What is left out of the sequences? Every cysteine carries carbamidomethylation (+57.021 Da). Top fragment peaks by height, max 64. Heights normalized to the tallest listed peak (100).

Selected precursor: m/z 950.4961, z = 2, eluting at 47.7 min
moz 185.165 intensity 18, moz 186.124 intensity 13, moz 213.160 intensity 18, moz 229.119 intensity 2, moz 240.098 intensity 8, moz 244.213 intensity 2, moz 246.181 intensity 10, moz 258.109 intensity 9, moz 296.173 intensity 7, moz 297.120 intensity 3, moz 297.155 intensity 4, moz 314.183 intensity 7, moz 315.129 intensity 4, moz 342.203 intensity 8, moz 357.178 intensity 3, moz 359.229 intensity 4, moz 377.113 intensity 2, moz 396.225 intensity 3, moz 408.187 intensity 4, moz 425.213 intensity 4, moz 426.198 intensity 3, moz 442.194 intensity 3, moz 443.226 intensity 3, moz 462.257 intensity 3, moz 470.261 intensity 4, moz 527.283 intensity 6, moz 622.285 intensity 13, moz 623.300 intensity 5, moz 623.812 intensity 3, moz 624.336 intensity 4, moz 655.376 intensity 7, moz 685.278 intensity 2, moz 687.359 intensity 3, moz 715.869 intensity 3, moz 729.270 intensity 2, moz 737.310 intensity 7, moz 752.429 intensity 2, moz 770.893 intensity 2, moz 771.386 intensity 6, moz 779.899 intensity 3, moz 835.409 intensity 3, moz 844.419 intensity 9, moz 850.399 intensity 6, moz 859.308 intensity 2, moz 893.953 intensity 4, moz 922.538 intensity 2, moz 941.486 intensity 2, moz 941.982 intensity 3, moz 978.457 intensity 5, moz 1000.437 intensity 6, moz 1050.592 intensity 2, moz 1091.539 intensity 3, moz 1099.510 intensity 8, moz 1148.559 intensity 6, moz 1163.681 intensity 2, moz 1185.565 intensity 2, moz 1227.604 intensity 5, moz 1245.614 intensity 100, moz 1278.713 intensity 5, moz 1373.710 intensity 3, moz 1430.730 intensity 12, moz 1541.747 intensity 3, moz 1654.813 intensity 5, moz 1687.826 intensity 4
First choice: LVEQGKPGLQLDCSEVK
Match probability: 99%
Mods: only the fixed ones; Theoretical neutral mass: 1898.9772 Da; Explained intensity: 85%; Protein: pyruvate dehydrogenase (NADP(+)) (EHI_051060, C4LTX6); Organism: Entamoeba histolytica; Order taken from the database: S14-E15, V16-K17
Fragment ions: y11 = 1245.614; b2 = 213.160; a2 = 185.165; y5 = 622.285; internal GK = 186.124; y13 = 1430.730; y2 = 246.181; internal EQ = 258.109; y15(2+) = 844.419; internal EQ-H2O = 240.098; b3 = 342.203; internal QGK = 314.183; b6 = 655.376; y6 = 737.310; b5 = 527.283; y10 = 1148.559; y14-NH3(2+) = 771.386; y7 = 850.399; y8 = 978.457; b15 = 1654.813; y11-H2O = 1227.604; b12 = 1278.713; b4 = 470.261; internal PGLQLD = 624.336; internal EQG = 315.129; y16(2+) = 893.953; y15 = 1687.826; internal EQG-H2O = 297.120; y13(2+) = 715.869; y15-H2O(2+) = 835.409; parent-NH3(2+) = 941.982; y12 = 1373.710; y4 = 462.257; y12(2+) = 687.359; internal EQGK = 443.226; b8-H2O(2+) = 396.225; y14(2+) = 779.899; y9 = 1091.539; internal VEQ = 357.178; parent-H2O(2+) = 941.486; internal VE = 229.119; b9 = 922.538; y14-H2O(2+) = 770.893; b10 = 1050.592; internal CSE = 377.113; b7 = 752.429; b11 = 1163.681

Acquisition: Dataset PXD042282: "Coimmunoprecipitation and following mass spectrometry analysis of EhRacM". The sample is from Entamoeba histolytica HM-1:IMSS. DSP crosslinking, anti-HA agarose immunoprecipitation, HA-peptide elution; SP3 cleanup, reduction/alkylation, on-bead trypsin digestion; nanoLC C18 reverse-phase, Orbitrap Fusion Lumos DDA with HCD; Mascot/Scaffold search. Recorded for this sample: strain: HM-1:IMSS; material: trophozoites; genotype: empty vector (pEhEx-HA mock); treatment: DSP crosslinking; medium: BIS medium; extract: anti-HA co-immunoprecipitation eluate. The proteins had been digested by trypsin. Run on Orbitrap Fusion Lumos.